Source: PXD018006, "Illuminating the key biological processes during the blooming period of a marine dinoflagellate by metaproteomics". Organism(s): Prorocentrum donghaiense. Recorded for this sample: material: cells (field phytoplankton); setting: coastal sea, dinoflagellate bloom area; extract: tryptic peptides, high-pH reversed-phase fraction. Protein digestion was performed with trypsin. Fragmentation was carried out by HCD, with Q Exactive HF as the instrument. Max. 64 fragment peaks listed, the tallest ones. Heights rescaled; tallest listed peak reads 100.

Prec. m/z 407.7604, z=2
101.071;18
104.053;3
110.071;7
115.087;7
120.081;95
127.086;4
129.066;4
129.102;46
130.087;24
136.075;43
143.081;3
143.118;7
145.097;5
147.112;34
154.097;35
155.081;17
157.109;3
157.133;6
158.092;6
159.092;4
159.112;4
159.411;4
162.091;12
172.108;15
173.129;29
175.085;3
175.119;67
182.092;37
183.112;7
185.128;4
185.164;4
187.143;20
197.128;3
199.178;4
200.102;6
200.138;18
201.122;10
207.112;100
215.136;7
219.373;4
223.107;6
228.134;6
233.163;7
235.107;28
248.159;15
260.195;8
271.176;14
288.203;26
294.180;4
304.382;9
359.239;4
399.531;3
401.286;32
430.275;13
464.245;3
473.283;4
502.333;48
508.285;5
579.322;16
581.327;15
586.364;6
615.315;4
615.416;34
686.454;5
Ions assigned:
- a1, 101.07
- y1-H2O, 157.11
- y1-NH3, 158.09
- a2, 172.11
- y1, 175.12
- b2-H2O, 182.09
- b2, 200.10
- y2-NH3, 271.18
- y2, 288.20
- y3, 401.29
- y4, 502.33
- y5, 615.42
- y6, 686.45
Best match: QALTLLR
ID confidence: very low, 35%
Could also be: QALTIIR, very low, 30%; QALTILR, very low, 30%
Measured neutral mass: 813.506 Da